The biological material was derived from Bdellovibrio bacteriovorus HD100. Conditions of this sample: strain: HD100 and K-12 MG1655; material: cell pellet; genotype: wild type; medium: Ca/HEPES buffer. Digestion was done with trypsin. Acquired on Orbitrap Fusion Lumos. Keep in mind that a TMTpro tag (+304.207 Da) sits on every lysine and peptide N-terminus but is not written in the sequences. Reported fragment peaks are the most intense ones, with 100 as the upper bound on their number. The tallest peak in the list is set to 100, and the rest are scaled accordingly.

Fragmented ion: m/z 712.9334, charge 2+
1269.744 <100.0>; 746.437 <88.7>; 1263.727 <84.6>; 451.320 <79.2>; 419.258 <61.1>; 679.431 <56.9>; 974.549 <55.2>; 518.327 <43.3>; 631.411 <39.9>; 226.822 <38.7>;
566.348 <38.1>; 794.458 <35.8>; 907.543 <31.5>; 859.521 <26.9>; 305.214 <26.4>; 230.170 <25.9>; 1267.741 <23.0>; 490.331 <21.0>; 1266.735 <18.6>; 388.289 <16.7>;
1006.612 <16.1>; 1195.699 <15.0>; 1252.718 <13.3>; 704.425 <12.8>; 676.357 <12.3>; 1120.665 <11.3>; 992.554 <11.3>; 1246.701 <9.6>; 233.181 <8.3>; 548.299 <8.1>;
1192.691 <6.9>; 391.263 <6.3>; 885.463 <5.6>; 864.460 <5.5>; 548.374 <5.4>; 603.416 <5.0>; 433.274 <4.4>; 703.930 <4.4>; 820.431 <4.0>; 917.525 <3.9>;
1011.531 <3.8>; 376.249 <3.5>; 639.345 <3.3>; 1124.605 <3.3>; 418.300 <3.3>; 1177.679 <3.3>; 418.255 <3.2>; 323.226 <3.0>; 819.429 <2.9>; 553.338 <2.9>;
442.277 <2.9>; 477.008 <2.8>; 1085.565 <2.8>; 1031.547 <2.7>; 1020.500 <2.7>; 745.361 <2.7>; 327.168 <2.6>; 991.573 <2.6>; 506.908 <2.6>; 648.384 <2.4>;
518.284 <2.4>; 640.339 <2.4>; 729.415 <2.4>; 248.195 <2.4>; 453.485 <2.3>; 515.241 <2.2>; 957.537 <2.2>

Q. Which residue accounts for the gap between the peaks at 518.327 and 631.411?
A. A residue mass of 113.084, that of leucine or isoleucine (L/I), matches the observed gap of 113.084.

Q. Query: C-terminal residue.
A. K, lysine.

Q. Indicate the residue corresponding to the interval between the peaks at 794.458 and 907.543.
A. The gap is 113.085, which matches leucine or isoleucine (L/I), residue mass 113.084.

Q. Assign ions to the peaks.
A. 305.214 tag ion, 391.263 a1, 419.258 b1, 451.320 y1, 490.331 a2, 518.327 b2, 566.348 y2, 603.416 a3, 631.411 b3, 679.431 y3, 703.930 parent-H2O(2+), 704.425 parent-NH3(2+), 729.415 b4-NH3, 746.437 b4, 794.458 y4, 859.521 b5, 907.543 y5, 974.549 b6, 1006.612 y6

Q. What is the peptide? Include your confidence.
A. NVLDLDK
Est. probability: 0.99